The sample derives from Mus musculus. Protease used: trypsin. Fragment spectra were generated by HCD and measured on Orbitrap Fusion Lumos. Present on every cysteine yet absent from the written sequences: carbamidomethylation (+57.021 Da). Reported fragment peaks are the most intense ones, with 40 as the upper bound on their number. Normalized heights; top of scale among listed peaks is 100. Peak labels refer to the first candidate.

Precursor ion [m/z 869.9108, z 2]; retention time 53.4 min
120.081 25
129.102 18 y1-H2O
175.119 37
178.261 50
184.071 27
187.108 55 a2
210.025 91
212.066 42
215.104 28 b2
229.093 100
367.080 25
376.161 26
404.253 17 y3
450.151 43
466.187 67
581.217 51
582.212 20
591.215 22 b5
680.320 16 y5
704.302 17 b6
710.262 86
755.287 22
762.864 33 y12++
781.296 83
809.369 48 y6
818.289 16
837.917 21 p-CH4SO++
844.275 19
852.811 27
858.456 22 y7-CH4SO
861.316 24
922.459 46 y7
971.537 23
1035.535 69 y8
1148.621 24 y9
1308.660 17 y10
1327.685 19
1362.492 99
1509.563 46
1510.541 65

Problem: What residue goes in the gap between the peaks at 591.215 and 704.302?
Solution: Peak-to-peak difference 113.087; matches leucine or isoleucine (L/I), residue mass 113.084.

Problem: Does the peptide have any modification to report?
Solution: Yes, the peptide is modified: oxidation on M10.

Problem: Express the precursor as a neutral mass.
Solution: (m/z − 1.00728) × 2 = 1737.807 Da.

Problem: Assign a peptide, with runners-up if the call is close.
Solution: DVTDCLLIEM(+15.99)EKEK
Assignment confidence: 99%

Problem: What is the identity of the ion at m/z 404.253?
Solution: The ion y3 accounts for m/z 404.253: the last 3 residues (KEK), charge 1+.

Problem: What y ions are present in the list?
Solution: y3, y5, y6, y7, y8, y9, y10 and y12.

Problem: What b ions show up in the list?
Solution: b2, b5 and b6.